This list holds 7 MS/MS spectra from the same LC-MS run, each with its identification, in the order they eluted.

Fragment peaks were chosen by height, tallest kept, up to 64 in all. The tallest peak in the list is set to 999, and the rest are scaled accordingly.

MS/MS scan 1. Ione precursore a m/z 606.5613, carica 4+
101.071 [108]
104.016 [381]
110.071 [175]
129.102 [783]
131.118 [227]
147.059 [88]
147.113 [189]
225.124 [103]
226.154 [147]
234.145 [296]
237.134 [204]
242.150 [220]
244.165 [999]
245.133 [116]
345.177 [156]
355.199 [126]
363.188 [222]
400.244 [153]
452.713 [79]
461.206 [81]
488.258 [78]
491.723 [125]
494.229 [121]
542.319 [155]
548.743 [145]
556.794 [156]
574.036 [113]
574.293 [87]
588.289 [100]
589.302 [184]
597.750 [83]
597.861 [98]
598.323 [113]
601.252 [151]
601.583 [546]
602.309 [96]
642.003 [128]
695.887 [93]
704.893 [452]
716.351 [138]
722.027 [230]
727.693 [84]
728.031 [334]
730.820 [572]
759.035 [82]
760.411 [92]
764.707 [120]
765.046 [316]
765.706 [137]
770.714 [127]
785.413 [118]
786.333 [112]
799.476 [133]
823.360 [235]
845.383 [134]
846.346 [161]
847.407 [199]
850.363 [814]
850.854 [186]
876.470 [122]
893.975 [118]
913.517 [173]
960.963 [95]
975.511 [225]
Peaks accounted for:
147.113 → y1
244.165 → y2
876.470 → y7
704.893 → y12++
893.975 → y15++
642.003 → y16+++
728.031 → y18+++
770.714 → y19+++
242.150 → b2
129.102 → y1-H2O
226.154 → y2-H2O
355.199 → y3-H2O
695.887 → y12-H2O++
760.411 → y13-NH3++
225.124 → b2-NH3
602.309 → parent-NH3++++
101.071 → immonium Q
110.071 → immonium H
Top hit: LQEEHSYQPAKHVHTHKEPK, probable
Chemical formula: C107H163N33O32; Calculated monoisotopic mass: 2422.2142 Da; Error: +0.8 ppm; From protein: DUF4332 domain-containing protein (Amuc_0292, B2UMS8); Taxon: Akkermansia muciniphila

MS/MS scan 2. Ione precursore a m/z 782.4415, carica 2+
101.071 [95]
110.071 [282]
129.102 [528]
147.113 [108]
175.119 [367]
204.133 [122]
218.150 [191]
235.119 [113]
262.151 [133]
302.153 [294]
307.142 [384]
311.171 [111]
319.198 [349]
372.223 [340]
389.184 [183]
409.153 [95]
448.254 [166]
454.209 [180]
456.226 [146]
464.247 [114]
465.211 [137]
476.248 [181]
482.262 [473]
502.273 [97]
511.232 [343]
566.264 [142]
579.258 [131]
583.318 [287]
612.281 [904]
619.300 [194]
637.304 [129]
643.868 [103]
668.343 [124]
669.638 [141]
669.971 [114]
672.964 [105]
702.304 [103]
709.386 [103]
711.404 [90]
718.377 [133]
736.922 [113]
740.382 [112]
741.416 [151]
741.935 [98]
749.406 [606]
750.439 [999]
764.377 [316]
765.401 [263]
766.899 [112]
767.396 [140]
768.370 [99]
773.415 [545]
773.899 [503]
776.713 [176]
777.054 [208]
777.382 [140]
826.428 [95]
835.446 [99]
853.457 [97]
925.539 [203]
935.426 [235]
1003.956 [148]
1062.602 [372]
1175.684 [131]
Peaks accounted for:
147.113 → y1
218.150 → y2
372.223 → y4
583.318 → y6
711.404 → y7
925.539 → y9
1062.602 → y10
1175.684 → y11
389.184 → b3
502.273 → b4
740.382 → b6
853.457 → b7
709.386 → b13++
129.102 → y1-H2O
643.868 → y12-NH3++
835.446 → b7-H2O
750.439 → parent-CH4SO++
101.071 → immonium Q
110.071 → immonium H
Top hit: M[+15.9949]LQLHTIKPNPGAK, confident
Chemical formula: C69H118N20O19S; Calculated monoisotopic mass: 1562.8603 Da; Error: +5.2 ppm; From protein: Large ribosomal subunit protein uL15 (rplO, B2UQM8); Taxon: Akkermansia muciniphila

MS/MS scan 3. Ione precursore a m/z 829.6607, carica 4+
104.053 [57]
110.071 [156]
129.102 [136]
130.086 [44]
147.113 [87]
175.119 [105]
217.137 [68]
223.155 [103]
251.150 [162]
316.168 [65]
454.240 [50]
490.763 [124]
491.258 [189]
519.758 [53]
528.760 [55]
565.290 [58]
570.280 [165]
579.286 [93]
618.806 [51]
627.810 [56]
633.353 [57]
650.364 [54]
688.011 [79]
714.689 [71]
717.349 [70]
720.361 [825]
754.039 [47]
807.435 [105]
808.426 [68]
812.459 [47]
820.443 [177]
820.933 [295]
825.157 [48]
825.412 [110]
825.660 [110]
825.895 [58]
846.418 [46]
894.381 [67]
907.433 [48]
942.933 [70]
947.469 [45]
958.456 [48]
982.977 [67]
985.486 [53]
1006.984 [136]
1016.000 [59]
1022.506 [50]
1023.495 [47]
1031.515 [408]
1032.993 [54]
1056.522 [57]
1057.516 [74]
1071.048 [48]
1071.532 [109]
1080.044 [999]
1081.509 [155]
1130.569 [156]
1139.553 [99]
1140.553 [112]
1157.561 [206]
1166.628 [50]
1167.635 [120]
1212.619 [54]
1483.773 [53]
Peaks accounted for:
147.113 → y1
633.353 → y10++
947.469 → y15++
982.977 → y16++
1031.515 → y17++
688.011 → y17+++
1080.044 → y18++
720.361 → y18+++
1130.569 → y19++
754.039 → y19+++
1022.506 → y27+++
251.150 → b2
650.364 → b6
1056.522 → b10
528.760 → b10++
1157.561 → b11
579.286 → b11++
627.810 → b12++
129.102 → y1-H2O
130.086 → y1-NH3
1071.048 → y18-H2O++
1071.532 → y18-NH3++
820.443 → b8-H2O
454.240 → b9-H2O++
519.758 → b10-H2O++
1139.553 → b11-H2O
1140.553 → b11-NH3
570.280 → b11-H2O++
618.806 → b12-H2O++
223.155 → a2
825.157 → parent-H2O++++
825.412 → parent-NH3++++
104.053 → immonium M
110.071 → immonium H
825.660 → parent-NH3++++ iso1
Top hit: HLGKVDTSSMTPPANFHDDYANRPEFLKK, probable
Chemical formula: C147H223N41O45S; Calculated monoisotopic mass: 3314.6142 Da; Error: -0.2 ppm; From protein: Sulfatase (Amuc_1074, B2UR15); Taxon: Akkermansia muciniphila

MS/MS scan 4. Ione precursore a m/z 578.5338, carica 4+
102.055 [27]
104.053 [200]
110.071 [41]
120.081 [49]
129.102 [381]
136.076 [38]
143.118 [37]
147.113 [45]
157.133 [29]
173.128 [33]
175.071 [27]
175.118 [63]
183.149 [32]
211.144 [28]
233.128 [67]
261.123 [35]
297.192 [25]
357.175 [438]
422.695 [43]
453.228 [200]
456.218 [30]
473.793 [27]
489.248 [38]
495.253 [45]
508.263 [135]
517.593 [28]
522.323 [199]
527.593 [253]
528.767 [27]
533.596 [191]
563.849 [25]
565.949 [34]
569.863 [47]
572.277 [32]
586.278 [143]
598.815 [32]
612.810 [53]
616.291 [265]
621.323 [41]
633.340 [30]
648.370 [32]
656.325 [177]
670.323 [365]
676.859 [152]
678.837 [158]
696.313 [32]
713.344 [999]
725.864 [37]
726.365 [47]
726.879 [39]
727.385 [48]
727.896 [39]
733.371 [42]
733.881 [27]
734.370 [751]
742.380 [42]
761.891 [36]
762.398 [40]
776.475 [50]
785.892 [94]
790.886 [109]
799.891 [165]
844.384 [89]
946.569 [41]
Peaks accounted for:
175.118 → y1
453.228 → y3
616.291 → y4
713.344 → y5
357.175 → y5++
844.384 → y6
422.695 → y6++
456.218 → b4
586.278 → b10++
670.323 → b12++
734.370 → b13++
799.891 → b14++
533.596 → b14+++
565.949 → b15+++
696.313 → y5-NH3
790.886 → b14-H2O++
175.071 → a2
233.128 → internal-PY-CO
261.123 → internal-PY
297.192 → internal-PAK
102.055 → immonium E
104.053 → immonium M
120.081 → immonium F
136.076 → immonium Y
Top hit: DSPRPGERFEPAKMPYFMR, probable
Chemical formula: C103H155N29O28S2; Calculated monoisotopic mass: 2310.1038 Da; Error: +1.0 ppm; From protein: ErfK/YbiS/YcfS/YnhG family protein (Amuc_0385, B2UNB2); Taxon: Akkermansia muciniphila

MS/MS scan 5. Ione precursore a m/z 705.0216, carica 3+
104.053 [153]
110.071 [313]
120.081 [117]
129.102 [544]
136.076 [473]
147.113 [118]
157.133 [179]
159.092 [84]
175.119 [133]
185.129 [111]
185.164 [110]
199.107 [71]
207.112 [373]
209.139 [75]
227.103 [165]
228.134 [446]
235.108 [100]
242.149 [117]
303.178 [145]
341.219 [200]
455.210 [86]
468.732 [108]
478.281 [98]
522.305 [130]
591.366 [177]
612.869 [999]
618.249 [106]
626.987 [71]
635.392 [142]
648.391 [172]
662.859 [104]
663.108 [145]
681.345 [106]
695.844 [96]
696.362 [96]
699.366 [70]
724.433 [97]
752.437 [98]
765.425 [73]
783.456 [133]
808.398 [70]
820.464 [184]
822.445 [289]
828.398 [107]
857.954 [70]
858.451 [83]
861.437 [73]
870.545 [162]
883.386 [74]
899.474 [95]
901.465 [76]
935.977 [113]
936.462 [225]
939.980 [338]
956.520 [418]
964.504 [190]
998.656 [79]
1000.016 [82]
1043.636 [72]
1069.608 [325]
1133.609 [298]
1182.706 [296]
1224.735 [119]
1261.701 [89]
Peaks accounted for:
175.119 → y1
522.305 → y4
635.392 → y5
1133.609 → y9
1261.701 → y10
939.980 → y16++
626.987 → y16+++
681.345 → y17+++
235.108 → b2
207.112 → a2
136.076 → immonium Y
159.092 → immonium W
Top hit: AYGCDDKVKPSQWLAIYR, probable
Chemical formula: C96H145N25O27S; Calculated monoisotopic mass: 2112.0462 Da; Error: -1.5 ppm; From protein: PA14 domain-containing protein (Amuc_1246, B2URI6); Taxon: Akkermansia muciniphila

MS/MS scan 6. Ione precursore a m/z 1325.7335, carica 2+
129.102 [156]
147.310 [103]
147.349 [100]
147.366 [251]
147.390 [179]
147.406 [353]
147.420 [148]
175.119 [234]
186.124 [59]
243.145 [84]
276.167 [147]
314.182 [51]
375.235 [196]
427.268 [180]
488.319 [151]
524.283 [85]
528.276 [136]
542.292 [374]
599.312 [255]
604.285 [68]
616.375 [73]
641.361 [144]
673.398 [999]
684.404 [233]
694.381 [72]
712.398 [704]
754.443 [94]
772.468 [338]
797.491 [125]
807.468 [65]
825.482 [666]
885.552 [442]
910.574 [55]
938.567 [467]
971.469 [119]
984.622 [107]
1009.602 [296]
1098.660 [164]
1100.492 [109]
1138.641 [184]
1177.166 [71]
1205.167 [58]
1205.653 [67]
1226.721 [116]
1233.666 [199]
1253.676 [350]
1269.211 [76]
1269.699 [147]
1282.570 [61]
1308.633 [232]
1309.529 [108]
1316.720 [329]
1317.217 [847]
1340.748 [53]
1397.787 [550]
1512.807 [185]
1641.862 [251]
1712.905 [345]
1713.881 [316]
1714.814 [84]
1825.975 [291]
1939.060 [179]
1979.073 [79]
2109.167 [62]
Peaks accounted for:
175.119 → y1
276.167 → y2
375.235 → y3
488.319 → y4
616.375 → y5
673.398 → y6
772.468 → y7
885.552 → y8
984.622 → y9
1098.660 → y10
1226.721 → y11
1397.787 → y13
1512.807 → y14
1641.862 → y15
1712.905 → y16
1825.975 → y17
1939.060 → y18
2109.167 → y20
1205.167 → y23++
1233.666 → y24++
427.268 → b5
542.292 → b6
599.312 → b7
712.398 → b8
825.482 → b9
938.567 → b10
1009.602 → b11
1138.641 → b12
1253.676 → b13
524.283 → b6-H2O
694.381 → b8-H2O
807.468 → b9-H2O
684.404 → a8
797.491 → a9
910.574 → a10
1316.720 → parent-H2O++
1317.217 → parent-NH3++
186.124 → internal-GK
243.145 → internal-GGK
314.182 → internal-AGGK
Top hit: IAGGKDGIILAEDGNQNVLVGQIVTR, confident
Chemical formula: C114H196N34O38; Calculated monoisotopic mass: 2649.4450 Da; Error: +2.8 ppm; From protein: ATP-dependent zinc metalloprotease FtsH (ftsH, B2UMY1); Taxon: Akkermansia muciniphila

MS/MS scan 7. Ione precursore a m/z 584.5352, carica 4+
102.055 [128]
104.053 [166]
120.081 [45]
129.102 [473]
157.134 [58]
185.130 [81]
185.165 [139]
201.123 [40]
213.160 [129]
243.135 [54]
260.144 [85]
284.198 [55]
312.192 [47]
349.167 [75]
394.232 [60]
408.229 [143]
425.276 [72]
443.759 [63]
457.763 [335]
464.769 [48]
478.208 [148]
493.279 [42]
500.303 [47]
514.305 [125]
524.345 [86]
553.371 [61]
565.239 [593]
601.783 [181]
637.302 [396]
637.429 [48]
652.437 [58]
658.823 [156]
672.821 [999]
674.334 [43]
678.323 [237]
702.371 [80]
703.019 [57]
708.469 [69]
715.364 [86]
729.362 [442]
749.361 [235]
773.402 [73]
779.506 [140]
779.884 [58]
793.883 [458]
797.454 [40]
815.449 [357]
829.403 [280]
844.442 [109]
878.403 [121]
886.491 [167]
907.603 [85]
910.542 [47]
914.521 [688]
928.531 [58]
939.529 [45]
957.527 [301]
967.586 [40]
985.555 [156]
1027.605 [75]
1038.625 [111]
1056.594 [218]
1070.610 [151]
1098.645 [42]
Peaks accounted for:
349.167 → y3
478.208 → y4
565.239 → y5
678.323 → y6
749.361 → y7
878.403 → y8
601.783 → b11++
637.302 → b12++
672.821 → b13++
729.362 → b14++
793.883 → b15++
829.403 → b16++
157.134 → internal-AL-CO
185.130 → internal-AL
201.123 → internal-LS
243.135 → internal-LE
102.055 → immonium E
Top hit: LRAERDSAACEAALEALSECAR, probable
Chemical formula: C93H159N31O35S2; Calculated monoisotopic mass: 2334.1056 Da; Error: +2.6 ppm; From protein: methylmalonyl-CoA mutase (Amuc_1983, B2UNS8); Taxon: Akkermansia muciniphila

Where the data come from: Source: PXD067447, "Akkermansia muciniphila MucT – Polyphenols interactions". Species sampled: Akkermansia muciniphila ATCC BAA-835. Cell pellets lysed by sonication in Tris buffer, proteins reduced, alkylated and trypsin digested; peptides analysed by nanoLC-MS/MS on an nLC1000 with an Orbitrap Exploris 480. Sample conditions: strain: MucT (ATCC BAA-835); material: cells; medium: basal medium; treatment: vehicle control; time: 21 h. The proteins had been digested by trypsin. Measured on Orbitrap Exploris 480 (HCD).